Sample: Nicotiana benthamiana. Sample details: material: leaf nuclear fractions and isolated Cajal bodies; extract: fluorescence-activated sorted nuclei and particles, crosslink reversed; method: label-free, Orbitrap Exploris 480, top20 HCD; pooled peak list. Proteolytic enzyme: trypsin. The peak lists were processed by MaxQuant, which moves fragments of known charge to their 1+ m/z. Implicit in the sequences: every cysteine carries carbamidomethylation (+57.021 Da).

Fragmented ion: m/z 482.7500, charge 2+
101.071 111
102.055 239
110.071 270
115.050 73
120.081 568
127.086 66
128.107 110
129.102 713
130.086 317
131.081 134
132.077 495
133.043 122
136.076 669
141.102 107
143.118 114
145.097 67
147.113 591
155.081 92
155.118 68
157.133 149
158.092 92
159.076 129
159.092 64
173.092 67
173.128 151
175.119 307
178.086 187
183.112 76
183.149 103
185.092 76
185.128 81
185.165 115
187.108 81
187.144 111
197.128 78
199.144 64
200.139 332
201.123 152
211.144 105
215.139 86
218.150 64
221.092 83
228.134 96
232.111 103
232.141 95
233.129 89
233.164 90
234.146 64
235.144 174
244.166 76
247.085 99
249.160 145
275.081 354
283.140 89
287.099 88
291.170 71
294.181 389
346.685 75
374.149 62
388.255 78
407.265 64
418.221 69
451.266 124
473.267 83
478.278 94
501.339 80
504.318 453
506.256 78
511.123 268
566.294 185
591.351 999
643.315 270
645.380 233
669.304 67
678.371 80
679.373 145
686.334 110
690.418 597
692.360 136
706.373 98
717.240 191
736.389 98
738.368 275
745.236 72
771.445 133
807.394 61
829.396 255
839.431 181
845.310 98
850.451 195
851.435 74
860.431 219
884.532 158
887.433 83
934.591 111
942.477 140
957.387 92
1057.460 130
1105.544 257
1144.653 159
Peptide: NCVSPIFK, 99%
Theoretical neutral mass: 963.4848 Da; Neutral mass: 963.485 Da; Order taken from the database: none
Interpreted peaks: 591.351 y5; 129.102 y1-H2O; 690.418 y6; 147.113 y1; 120.081 imm. F; 504.318 y4; 294.181 y2; 275.081 b2; 130.086 y1-NH3; 850.451 y7; 133.043 imm. C(cam); 247.085 a2; 407.265 y3; 374.149 b3